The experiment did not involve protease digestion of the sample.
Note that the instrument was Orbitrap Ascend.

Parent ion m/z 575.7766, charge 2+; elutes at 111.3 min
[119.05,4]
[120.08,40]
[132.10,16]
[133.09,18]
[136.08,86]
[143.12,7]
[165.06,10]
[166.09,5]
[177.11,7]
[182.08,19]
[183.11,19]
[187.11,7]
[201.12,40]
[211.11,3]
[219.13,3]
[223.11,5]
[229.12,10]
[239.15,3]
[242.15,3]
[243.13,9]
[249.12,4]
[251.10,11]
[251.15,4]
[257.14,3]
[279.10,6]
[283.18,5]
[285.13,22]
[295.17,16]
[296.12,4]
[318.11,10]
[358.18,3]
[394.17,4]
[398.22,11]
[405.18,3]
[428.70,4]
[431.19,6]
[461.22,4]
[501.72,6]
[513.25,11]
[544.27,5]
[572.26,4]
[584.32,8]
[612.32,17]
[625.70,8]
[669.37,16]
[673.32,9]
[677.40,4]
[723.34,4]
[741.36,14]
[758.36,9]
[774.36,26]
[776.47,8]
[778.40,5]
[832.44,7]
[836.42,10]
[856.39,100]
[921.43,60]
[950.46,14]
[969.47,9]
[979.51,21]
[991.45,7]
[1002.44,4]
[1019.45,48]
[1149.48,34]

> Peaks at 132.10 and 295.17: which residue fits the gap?
Between the peaks lies a gap of 163.07, matching tyrosine (Y), for which the residue mass is 163.06.

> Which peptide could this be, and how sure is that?
  FHLDVEDYL, 0.99

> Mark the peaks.
b7 856.39 | imm. Y 136.08 | b8 1019.45 | int(LD-CO) 201.12 | imm. F 120.08 | b2 285.13 | b5 612.32 | y2 295.17 | y1 132.10 | b6 741.36 | int(DY-CO) 251.10 | b3 398.22 | b4 513.25 | int(LD) 229.12 | a5 584.32 | a8 991.45 | int(DY) 279.10 | int(HL) 251.15 | b7++ 428.70 | a2 257.14

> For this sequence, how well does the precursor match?
That is an error of +3.8 ppm, since the calculated m/z is 575.7744.

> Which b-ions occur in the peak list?
b2, b3, b4, b5, b6, b7 and b8.